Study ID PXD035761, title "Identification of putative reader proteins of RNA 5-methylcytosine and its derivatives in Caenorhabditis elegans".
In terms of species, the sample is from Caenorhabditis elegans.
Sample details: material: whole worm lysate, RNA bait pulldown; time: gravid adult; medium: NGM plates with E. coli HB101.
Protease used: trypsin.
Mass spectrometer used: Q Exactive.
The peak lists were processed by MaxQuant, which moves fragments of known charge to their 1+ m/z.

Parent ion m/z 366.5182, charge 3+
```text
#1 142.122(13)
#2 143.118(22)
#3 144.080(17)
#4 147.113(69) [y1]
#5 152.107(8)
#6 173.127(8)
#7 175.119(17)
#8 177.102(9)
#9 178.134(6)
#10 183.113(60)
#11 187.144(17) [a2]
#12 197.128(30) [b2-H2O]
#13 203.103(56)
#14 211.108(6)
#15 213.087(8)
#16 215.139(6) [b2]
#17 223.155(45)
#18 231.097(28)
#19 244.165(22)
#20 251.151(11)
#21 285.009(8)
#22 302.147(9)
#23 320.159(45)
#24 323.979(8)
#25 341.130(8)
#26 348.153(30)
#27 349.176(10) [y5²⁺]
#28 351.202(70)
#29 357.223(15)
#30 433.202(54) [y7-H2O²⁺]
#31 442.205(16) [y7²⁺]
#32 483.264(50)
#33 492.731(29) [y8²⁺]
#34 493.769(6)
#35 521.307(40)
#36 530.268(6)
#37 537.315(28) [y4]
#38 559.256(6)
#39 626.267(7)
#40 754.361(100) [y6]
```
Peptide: LTEGC(+57.02)SFRK (99%)
Calculated mass: 1096.5335 Da | Intensity explained: 36% | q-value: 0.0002 | From protein: Small ribosomal subunit protein eS27 (rps-27, Q9TXP0) | Stretches of unproven order: S6-R8